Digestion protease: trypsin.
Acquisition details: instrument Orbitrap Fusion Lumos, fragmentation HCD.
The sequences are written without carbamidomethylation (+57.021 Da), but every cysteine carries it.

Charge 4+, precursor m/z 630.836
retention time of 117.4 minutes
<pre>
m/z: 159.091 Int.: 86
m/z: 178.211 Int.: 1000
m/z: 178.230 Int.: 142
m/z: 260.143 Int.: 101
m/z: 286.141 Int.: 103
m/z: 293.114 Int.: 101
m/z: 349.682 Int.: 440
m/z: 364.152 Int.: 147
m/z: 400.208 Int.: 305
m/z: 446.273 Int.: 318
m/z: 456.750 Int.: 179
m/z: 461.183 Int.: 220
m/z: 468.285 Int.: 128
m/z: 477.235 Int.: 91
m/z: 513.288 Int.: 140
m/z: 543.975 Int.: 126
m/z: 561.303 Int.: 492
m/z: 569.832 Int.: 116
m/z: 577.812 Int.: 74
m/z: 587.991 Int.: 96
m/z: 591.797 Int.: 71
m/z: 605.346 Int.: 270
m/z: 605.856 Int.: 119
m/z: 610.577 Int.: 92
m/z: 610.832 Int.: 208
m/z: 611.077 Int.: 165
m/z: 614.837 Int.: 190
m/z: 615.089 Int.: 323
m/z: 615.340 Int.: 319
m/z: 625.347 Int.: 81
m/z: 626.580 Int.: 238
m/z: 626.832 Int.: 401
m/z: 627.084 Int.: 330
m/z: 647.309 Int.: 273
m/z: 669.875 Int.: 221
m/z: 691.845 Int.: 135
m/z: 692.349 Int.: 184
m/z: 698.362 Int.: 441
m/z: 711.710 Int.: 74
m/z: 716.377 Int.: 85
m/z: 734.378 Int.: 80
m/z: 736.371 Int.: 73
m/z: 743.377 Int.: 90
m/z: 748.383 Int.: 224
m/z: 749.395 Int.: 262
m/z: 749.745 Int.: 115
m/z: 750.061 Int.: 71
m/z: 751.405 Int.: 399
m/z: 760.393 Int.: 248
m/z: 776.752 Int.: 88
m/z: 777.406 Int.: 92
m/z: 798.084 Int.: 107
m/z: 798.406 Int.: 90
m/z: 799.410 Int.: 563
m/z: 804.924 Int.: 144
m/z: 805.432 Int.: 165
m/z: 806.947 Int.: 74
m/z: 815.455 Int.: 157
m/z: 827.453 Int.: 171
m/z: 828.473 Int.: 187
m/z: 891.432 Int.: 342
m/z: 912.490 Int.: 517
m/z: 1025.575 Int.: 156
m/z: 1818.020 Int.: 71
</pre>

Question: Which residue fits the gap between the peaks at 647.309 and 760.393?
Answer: Peak-to-peak difference 113.084; matches leucine or isoleucine (L/I), residue mass 113.084.

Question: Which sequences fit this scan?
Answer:
1. KM[Oxidation]LEEIMKYEALILTHDASIR 0.98

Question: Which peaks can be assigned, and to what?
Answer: 260.143 int. MK | 293.114 int. YE | 349.682 y_6++ | 364.152 int. YEA | 400.208 y_7++ | 446.273 y_4 | 456.750 y_8++ | 477.235 int. YEAL | 513.288 y_9++ | 543.975 y_14+++ | 561.303 y_5 | 569.832 y_10++ | 591.797 b_9++ | 605.346 y_11++ | 614.837 prec-CH4SO++++ | 615.089 prec-CH4SO++++ iso1 | 615.340 prec-CH4SO++++ iso2 | 625.347 y_16+++ | 626.580 prec-NH3++++ | 626.832 prec-NH3++++ iso1 | 627.084 prec-NH3++++ iso2 | 647.309 b_5 | 669.875 y_12++ | 691.845 b_11++ | 692.349 b_17+++ | 698.362 y_6 | 743.377 b_6-NH3 | 748.383 b_12++ | 751.405 y_13++ | 760.393 b_6 | 798.084 y_20+++ | 799.410 y_7 | 804.924 b_13++ | 805.432 b_13++ iso1 | 806.947 y_14-NH3++ | 815.455 y_14++ | 891.432 b_7 | 912.490 y_8 | 1025.575 y_9

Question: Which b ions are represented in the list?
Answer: b5, b6, b7, b9, b11, b12, b13 and b17.